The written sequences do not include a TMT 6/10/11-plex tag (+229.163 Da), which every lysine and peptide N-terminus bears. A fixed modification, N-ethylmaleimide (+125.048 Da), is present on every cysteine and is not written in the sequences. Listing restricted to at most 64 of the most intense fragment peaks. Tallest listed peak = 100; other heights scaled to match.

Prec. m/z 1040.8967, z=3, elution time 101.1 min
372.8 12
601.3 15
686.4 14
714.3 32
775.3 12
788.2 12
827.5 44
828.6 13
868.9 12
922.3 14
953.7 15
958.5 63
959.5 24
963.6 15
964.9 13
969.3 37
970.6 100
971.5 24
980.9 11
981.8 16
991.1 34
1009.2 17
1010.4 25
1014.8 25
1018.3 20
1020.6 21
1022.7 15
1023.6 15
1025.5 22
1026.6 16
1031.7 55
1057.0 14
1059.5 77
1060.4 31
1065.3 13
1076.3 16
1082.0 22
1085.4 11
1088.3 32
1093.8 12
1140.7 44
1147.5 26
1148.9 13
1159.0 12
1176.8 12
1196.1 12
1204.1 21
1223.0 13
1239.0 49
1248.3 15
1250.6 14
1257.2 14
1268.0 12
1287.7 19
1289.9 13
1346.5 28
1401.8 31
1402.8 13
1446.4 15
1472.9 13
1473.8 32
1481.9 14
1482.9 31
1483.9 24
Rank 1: AENGLLMTPCYTANFVAPEVLKR
Probability correct: 0.99
Elemental formula: C135[13C]8H228N32[15N]2O39S2 | Theoretical neutral mass: 3119.6553 Da | Neutral mass: 3119.668 Da | Order not shown by the fragments: A1-E2, N3-G4, P9-C10, Y11-T12, V16-A17, P18-E19, L21-K22
Annotation: y4(2+) at 372.8, b4 at 601.3, a5 at 686.4, b5 at 714.3, b6 at 827.5, b6 M+1 at 828.6, y13(2+) at 868.9, b7 at 958.5, b7 M+1 at 959.5, y6 at 970.6, y6 M+1 at 971.5, b15(2+) at 991.1, y7-H2O at 1023.6, y15(2+) at 1031.7, b8 at 1059.5, b8 M+1 at 1060.4, y16(2+) at 1082.0, y8 at 1140.7, y17(2+) at 1147.5, y18(2+) at 1204.1, b20(2+) at 1239.0, y9 at 1287.7, y21(2+) at 1346.5, y10 at 1401.8, y10 M+1 at 1402.8, y11 at 1472.9, b22(2+) at 1473.8

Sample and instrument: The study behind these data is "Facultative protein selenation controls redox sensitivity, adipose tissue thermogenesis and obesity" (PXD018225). The material is from Mus musculus. The proteins underwent trypsin digestion. Run on LTQ Orbitrap Velos, fragmented with CID. Fragment masses are of low resolution, good to about 0.5 m/z.